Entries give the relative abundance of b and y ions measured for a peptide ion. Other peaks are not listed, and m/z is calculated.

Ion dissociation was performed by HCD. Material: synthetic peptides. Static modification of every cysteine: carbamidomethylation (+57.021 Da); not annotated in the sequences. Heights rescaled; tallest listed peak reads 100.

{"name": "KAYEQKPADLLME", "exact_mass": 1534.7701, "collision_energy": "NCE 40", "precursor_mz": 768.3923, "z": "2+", "peak_list": [[148.060,76,"y1"],[200.139,41,"b2"],[279.101,100,"y2"],[363.203,32,"b3"],[392.185,6,"y3"],[423.229,6,"b7++"],[458.744,18,"y8++"],[492.245,21,"b4"],[516.261,38,"b9++"],[572.803,18,"b10++"],[620.304,38,"b5"],[748.399,59,"b6"],[788.386,6,"y7"],[845.452,6,"b7"],[916.489,18,"b8"],[1031.516,18,"b9"],[1144.600,12,"b10"],[1257.684,3,"b11"]]}

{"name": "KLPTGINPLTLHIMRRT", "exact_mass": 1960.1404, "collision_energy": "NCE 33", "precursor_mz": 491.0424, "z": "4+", "peak_list": [[120.066,6,"y1"],[242.186,5,"b2"],[276.167,1,"y2"],[362.721,2,"b7++"],[407.229,8,"y6++"],[411.248,1,"b8++"],[413.245,26,"y10+++"],[463.771,14,"y7++"],[497.308,26,"b5"],[514.295,61,"y8++"],[570.837,25,"y9++"],[573.994,15,"y15+++"],[610.392,16,"b6"],[611.689,39,"y16+++"],[619.364,100,"y10++"],[676.392,24,"y5"],[724.435,11,"b7"],[761.438,5,"y13++"],[811.962,4,"y14++"]]}

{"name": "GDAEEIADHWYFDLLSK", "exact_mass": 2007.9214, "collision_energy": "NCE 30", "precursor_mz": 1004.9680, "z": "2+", "peak_list": [[147.113,27,"y1"],[173.056,3,"b2"],[234.145,100,"y2"],[244.093,24,"b3"],[347.229,40,"y3"],[373.135,25,"b4"],[460.313,35,"y4"],[502.178,40,"b5"],[575.340,19,"y5"],[604.809,3,"y9++"],[615.262,12,"b6"],[686.299,6,"b7"],[697.841,7,"y11++"],[722.408,20,"y6"],[754.383,14,"y12++"],[775.315,8,"b13++"],[801.326,7,"b8"],[818.904,6,"y13++"],[883.425,3,"y14++"],[885.472,23,"y7"],[918.944,11,"y15++"],[938.385,24,"b9"],[1071.551,19,"y8"],[1124.464,27,"b10"],[1208.610,19,"y9"],[1287.528,18,"b11"],[1323.637,15,"y10"],[1394.674,23,"y11"],[1434.596,7,"b12"],[1507.758,7,"y12"],[1549.623,27,"b13"],[1662.707,11,"b14"],[1775.791,3,"b15"]]}